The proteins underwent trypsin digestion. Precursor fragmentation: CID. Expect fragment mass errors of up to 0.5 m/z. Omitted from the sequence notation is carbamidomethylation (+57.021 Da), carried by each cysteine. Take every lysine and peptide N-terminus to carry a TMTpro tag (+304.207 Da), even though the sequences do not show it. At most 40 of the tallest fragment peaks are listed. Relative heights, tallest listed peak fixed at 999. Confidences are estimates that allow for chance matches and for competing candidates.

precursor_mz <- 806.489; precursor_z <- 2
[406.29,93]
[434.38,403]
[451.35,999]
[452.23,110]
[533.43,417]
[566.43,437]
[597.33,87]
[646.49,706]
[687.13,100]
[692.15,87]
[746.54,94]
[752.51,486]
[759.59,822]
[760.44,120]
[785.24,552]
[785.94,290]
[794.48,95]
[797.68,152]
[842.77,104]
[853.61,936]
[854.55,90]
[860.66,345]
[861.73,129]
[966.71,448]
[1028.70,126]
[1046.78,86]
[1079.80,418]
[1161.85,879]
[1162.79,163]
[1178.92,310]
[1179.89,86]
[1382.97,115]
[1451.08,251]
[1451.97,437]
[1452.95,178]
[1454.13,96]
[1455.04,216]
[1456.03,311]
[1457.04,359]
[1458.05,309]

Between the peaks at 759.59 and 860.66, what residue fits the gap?
Gap: 101.07 | Match: threonine (T) | Residue mass: 101.05

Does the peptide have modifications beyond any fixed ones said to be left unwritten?
Negative.

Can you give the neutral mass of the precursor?
With 1.00728 as the proton mass, (m/z − 1.00728) × 2 = 1610.963 Da.

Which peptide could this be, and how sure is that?
  EVLITWDK	99%

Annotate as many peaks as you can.
451.35 -> y1; 566.43 -> y2; 752.51 -> y3; 853.61 -> y4; 966.71 -> y5; 1079.80 -> y6; 1178.92 -> y7; 434.38 -> b1; 533.43 -> b2; 646.49 -> b3; 759.59 -> b4; 860.66 -> b5; 1046.78 -> b6; 1161.85 -> b7; 842.77 -> b5-18; 1028.70 -> b6-18; 406.29 -> a1; 797.68 -> precursor-18^2+; 452.23 -> y1 iso1; 760.44 -> b4 iso1; 854.55 -> y4 iso1; 861.73 -> b5 iso1; 1162.79 -> b7 iso1; 1179.89 -> y7 iso1

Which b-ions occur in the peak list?
b1, b2, b3, b4, b5, b6 and b7.